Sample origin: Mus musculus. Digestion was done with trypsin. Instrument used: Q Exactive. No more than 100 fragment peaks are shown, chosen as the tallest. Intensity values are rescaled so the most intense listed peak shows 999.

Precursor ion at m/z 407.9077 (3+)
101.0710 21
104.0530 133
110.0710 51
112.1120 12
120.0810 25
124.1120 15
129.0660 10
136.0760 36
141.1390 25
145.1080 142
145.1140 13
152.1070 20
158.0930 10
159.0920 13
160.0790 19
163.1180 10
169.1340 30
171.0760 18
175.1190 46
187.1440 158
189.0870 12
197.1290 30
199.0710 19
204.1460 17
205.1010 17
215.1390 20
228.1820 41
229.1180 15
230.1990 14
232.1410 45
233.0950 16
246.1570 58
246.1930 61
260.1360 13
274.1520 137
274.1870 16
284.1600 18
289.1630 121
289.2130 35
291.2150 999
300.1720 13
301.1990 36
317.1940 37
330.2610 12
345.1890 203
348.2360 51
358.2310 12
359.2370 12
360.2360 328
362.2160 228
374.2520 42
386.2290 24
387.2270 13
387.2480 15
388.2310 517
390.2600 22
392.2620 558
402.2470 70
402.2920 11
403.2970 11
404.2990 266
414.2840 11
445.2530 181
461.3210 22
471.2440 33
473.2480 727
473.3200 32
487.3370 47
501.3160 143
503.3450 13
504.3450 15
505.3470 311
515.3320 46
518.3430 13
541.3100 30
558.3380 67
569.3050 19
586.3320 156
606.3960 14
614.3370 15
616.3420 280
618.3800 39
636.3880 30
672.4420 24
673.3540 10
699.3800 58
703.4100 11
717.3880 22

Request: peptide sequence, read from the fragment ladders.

Precursor (3+) at m/z 407.9077: neutral mass 1220.701 Da.

y-ion series, C-terminus onward, starting at 19.018 (water plus a proton):
y1 291.2150: +272.1972 = K(+144.10)
y2 404.2990: +113.0840 = L/I
y3 505.3470: +101.0480 = T
y4 636.3880: +131.0410 = M
Beyond the last y ion, up to the whole peptide (MH+): 585.32 = residues left unassigned

For the b series, read from the N-terminus and start from a proton (1.007):
b1 274.1520: +273.1447 = E with the terminal +144.10
b2 345.1890: +71.0370 = A
b3 473.2480: +128.0590 = Q
b4 586.3320: +113.0840 = L/I

It matches [iTRAQ4plex]-EAQLMTLK[iTRAQ4plex], which is 1220.704 Da by calculation. These steps cannot tell L from I.

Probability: 0.99
Labelled peaks:
291.2150: y1
473.2480: b3
505.3470: y3
404.2990: y2
345.1890: b2
445.2530: a3
187.1440: TL-CO internal
586.3320: b4
145.1080: cleaved tag
274.1520: b1
104.0530: imm. M
558.3380: a4
246.1570: a1
487.3370: y3-H2O
618.3800: y4-H2O
317.1940: a2
197.1290: TL-H2O internal
636.3880: y4
101.0710: imm. Q
215.1390: TL internal
569.3050: b4-NH3
205.1010: MT-CO internal
233.0950: MT internal
274.1870: y1-NH3